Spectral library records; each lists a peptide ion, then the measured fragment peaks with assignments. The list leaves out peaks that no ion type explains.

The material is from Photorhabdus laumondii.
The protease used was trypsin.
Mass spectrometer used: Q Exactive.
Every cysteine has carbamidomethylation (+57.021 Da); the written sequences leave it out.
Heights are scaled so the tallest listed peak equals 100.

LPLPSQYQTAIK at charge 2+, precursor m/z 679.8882
129.1026	12	y1-H2O
130.0866	8	y1-NH3
136.0760	8	imm Y
147.1131	17	y1
183.1495	57	a2
185.0924	4	internal-PS
211.1444	94	b2
260.1970	7	y2
295.1401	3	internal-PSQ-H2O
306.2183	3	b3-H2O
313.1509	4	internal-PSQ
324.2285	18	b3
331.2347	4	y3
432.2825	5	y4
518.2781	61	y9^2
560.3412	4	y5
574.8206	9	y10^2
604.2732	4	internal-PSQYQ
623.3466	9	y11^2
723.4054	8	y6
851.4656	6	y7
938.4948	13	y8
1017.5418	4	y9-H2O
1035.5481	100	y9
1099.5743	4	b10
1148.6331	19	y10
1245.6908	4	y11
Estimated probability: 99%

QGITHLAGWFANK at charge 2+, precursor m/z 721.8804
110.0718	26	imm H
120.0812	29	imm F
129.1026	68	y1-H2O
130.0866	16	y1-NH3
147.1129	31	y1
159.0918	13	imm W
168.0769	12	b2-H2O
186.0876	27	b2
244.1297	16	y2-NH3
261.1559	55	y2
299.1718	18	b3
332.1933	31	y3
479.2616	20	y4
520.2531	27	b5-NH3
522.2747	14	y9^2
537.2798	9	b5
572.7979	10	y10^2
633.3386	20	b6-NH3
704.3715	28	b7-NH3
705.3641	11	b7-NH3 iso1
712.8768	39	precursor-H2O^2
713.3712	100	precursor-NH3^2
761.3950	18	b8-NH3
793.3995	40	y7
906.4843	32	y8
947.4777	17	b9-NH3
964.5013	10	b9
1043.5421	19	y9
1094.5496	17	b10-NH3
1144.5927	17	y10
1165.5797	14	b11-NH3
Estimated probability: 99%

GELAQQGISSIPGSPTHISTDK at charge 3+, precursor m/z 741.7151
159.0766	6	a2
185.1286	4	internal-LA
187.0716	18	b2
200.1033	5	internal-AQ
242.1138	6	internal-PGS
257.1246	5	internal-QQ
299.1715	4	internal-QGI
300.1554	26	b3
343.1985	4	a4
371.1924	10	b4
449.7365	4	y8^2
450.2200	9	y4
484.2438	4	y9-H2O^2
493.2504	4	y9^2
499.2506	5	b5
561.2836	7	y11-H2O^2
563.3056	4	y5
570.2891	58	y11^2
627.3159	5	b6
684.3342	4	b7
700.3636	4	y6
854.4337	4	y17-NH3^2
898.4651	16	y8
918.4636	6	y18-NH3^2
985.4974	4	y9
1042.5165	10	y10
1121.5620	6	y11-H2O
1139.5712	100	y11
1426.7181	7	y14
Estimated probability: 99%

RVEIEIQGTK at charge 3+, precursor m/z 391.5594
84.0452	23	imm E-H2O
84.0815	6	imm K-NH3
86.0972	100	imm L/I
101.0716	10	imm Q
102.0555	41	imm E
129.1026	10	y1-H2O
130.0867	6	y1-NH3
147.1131	12	y1
228.1828	3	a2
242.1500	4	internal-IQ
248.1605	7	y2
256.1767	10	b2
273.6672	3	y5^2
287.1359	4	internal-QGT
287.1717	2	y3-H2O
305.1824	26	y3
357.2251	9	a3
385.2196	71	b3
415.2302	14	y4-H2O
416.2140	28	y4-NH3
433.2408	17	y4
470.3092	8	a4
498.3041	39	b4
546.3255	23	y5
599.3516	9	a5
609.3376	3	b5-H2O
627.3468	52	b5
657.3560	13	y6-H2O
658.3496	3	y6-H2O iso1
675.3653	10	y6
740.4303	5	b6
Estimated probability: 99%